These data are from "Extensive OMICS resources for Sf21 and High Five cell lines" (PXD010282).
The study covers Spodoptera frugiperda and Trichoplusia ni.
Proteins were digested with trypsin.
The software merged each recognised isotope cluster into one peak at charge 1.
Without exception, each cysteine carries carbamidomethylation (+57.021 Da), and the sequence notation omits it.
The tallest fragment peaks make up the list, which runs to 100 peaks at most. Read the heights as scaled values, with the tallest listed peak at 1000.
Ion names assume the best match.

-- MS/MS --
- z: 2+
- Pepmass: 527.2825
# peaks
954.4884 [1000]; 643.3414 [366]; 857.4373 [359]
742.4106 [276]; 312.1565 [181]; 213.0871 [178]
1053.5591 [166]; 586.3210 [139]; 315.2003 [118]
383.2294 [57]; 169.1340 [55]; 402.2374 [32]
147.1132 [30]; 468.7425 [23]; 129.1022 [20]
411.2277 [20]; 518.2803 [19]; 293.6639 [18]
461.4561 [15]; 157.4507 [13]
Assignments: 147.1132 (y1); 315.2003 (y3); 402.2374 (y4); 586.3210 (y6); 293.6639 (y6++); 643.3414 (y7); 742.4106 (y8); 857.4373 (y9); 954.4884 (y10); 312.1565 (b3); 411.2277 (b4); 129.1022 (y1-H2O); 468.7425 (y10-H2O++); 169.1340 (a2); 383.2294 (a4); 518.2803 (parent-H2O++); 1053.5591 (parent); 213.0871 (int. PD)
First choice: VPDVGPSSPAK
Confidence: 0.99
Mods: none | Calculated mass: 1052.5502 Da | Precursor error: +0.2 ppm | Bonds covered: 8 of 10 | Protein match: 5'-AMP-activated protein kinase subunit beta-1 (LOC113497553, A0A7E5VX75) | Protein positions: 21-31 | Organism: Trichoplusia ni | Neutral mass: 1052.550 Da | Stretches of unproven order: P6-S7, P9-A10